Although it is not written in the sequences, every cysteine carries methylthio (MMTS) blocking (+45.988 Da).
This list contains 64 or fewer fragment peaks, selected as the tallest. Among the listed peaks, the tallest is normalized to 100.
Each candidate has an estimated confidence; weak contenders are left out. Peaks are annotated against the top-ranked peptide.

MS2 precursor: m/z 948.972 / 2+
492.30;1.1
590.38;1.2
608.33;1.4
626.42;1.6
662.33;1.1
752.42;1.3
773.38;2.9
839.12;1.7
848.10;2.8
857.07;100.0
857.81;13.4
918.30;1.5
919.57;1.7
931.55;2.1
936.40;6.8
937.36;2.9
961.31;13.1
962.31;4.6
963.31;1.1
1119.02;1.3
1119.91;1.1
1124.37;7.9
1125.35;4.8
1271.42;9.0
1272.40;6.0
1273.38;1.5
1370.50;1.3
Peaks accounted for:
y6	662.33
y9 +PSD	961.31
y10 +Y	1124.37
y11 +F	1271.42
y16++	857.07
b8	773.38
b9 +Y	936.40
b9 iso1	937.36
y9 iso1	962.31
y10 iso1	1125.35
y11 iso1	1272.40
Sequence: AIPGSTVFYPSDAVSTER (confidence 90%)
Mods: none | Elemental formula: C84H129N21O29 | Explained intensity: 82% | Bond coverage: 5 of 17 | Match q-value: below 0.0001 | Protein match: transketolase (BEMITA_LOCUS270, A0A9N9ZYM0) | Protein positions: 491-508 | Residues the ladder does not order: A1-I2, P3-V7, P10-D12, A13-R18

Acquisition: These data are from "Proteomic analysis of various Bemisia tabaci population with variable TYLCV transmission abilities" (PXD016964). The sample is from Bemisia tabaci. Recorded for this sample: material: whole adult insects; medium: cotton seedlings. The proteins were cleaved with trypsin. The data come from LTQ Orbitrap Velos. Fragments were measured at unit resolution, so match them within 0.5 m/z.